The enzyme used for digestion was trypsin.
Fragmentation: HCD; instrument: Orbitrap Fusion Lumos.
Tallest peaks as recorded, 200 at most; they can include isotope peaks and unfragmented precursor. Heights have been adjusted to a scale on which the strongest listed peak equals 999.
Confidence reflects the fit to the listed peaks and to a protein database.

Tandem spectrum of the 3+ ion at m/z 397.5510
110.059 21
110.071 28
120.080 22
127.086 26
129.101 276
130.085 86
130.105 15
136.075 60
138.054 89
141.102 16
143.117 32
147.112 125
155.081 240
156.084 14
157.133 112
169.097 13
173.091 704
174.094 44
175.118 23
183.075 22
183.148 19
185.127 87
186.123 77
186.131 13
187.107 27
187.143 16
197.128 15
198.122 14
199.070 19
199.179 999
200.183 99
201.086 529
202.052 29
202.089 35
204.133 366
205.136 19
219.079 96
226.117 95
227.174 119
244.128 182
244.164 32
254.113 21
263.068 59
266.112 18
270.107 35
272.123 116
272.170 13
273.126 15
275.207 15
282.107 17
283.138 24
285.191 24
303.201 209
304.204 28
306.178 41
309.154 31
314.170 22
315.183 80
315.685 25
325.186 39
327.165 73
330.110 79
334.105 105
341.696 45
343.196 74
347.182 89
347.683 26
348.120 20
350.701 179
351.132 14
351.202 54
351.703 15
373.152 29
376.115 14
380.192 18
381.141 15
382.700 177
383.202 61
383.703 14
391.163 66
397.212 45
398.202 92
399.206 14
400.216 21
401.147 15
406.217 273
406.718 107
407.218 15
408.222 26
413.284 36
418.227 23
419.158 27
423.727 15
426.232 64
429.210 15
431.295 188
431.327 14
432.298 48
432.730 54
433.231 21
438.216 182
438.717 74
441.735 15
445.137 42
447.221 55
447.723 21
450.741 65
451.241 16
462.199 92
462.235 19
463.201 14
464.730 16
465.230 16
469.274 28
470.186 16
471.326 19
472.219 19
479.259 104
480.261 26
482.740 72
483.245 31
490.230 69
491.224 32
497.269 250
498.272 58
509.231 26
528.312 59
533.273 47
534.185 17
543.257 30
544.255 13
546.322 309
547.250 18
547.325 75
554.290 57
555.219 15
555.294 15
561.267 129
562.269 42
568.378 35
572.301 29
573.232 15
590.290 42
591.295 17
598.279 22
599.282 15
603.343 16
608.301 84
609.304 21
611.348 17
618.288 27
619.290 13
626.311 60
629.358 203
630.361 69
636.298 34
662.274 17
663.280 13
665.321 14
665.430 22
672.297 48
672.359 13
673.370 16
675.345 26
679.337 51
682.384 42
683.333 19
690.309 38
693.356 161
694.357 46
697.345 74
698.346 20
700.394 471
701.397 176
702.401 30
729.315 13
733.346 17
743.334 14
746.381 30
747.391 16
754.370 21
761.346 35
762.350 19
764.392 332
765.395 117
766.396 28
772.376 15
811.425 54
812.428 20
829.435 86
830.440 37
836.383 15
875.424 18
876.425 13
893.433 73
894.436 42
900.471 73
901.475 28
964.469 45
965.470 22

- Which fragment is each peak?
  [(147.112, "y1+ +K"), (204.133, "y2+ +G"), (303.201, "y3+ +V"), (431.295, "y4+ +K"), (546.322, "y5+ +D"), (693.356, "y6+ +M[Oxidation]"), (347.182, "y6++"), (764.392, "y7+ +A"), (382.700, "y7++"), (893.433, "y8+ +E"), (447.221, "y8++"), (964.469, "y9+ +A"), (482.740, "y9++"), (227.174, "b2+ +LI"), (129.101, "y1-H2O+"), (130.085, "y1-NH3+"), (186.123, "y2-H2O+"), (187.107, "y2-NH3+"), (285.191, "y3-H2O+"), (413.284, "y4-H2O+"), (528.312, "y5-H2O+"), (629.358, "y6-CH4SO+"), (675.345, "y6-H2O+"), (315.183, "y6-CH4SO++"), (700.394, "y7-CH4SO+"), (746.381, "y7-H2O+"), (350.701, "y7-CH4SO++"), (829.435, "y8-CH4SO+"), (875.424, "y8-H2O+"), (438.216, "y8-H2O++"), (900.471, "y9-CH4SO+"), (450.741, "y9-CH4SO++"), (199.179, "a2+"), (254.113, "internal AEA-H2O"), (272.123, "internal AEA"), (314.170, "internal IAE"), (330.110, "internal EAM[Oxidation]-H2O"), (334.105, "internal AM[Oxidation]D"), (343.196, "internal DKV"), (348.120, "internal EAM[Oxidation]"), (391.163, "internal M[Oxidation]DK"), (400.216, "internal DKVG"), (419.158, "internal AEAM[Oxidation]"), (462.199, "internal AM[Oxidation]DK"), (490.230, "internal M[Oxidation]DKV"), (130.105, "y1-H2O+ isotope"), (200.183, "a2+ isotope"), (205.136, "y2+ isotope"), (273.126, "internal AEA isotope"), (304.204, "y3+ isotope"), (315.685, "y6-CH4SO++ isotope"), (347.683, "y6++ isotope"), (351.202, "y7-CH4SO++ isotope"), (351.703, "y7-CH4SO++ 2nd isotope"), (383.202, "y7++ isotope"), (383.703, "y7++ 2nd isotope"), (432.298, "y4+ isotope"), (438.717, "y8-H2O++ isotope"), (447.723, "y8++ isotope"), (451.241, "y9-CH4SO++ isotope"), (463.201, "internal AM[Oxidation]DK isotope"), (483.245, "y9++ isotope"), (547.325, "y5+ isotope"), (630.361, "y6-CH4SO+ isotope"), (694.357, "y6+ isotope"), (701.397, "y7-CH4SO+ isotope"), (702.401, "y7-CH4SO+ 2nd isotope"), (747.391, "y7-H2O+ isotope"), (765.395, "y7+ isotope"), (766.396, "y7+ 2nd isotope"), (830.440, "y8-CH4SO+ isotope"), (876.425, "y8-H2O+ isotope"), (894.436, "y8+ isotope"), (901.475, "y9-CH4SO+ isotope"), (965.470, "y9+ isotope")]

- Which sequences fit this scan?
  1. LIAEAM[Oxidation]DKVGK - 99%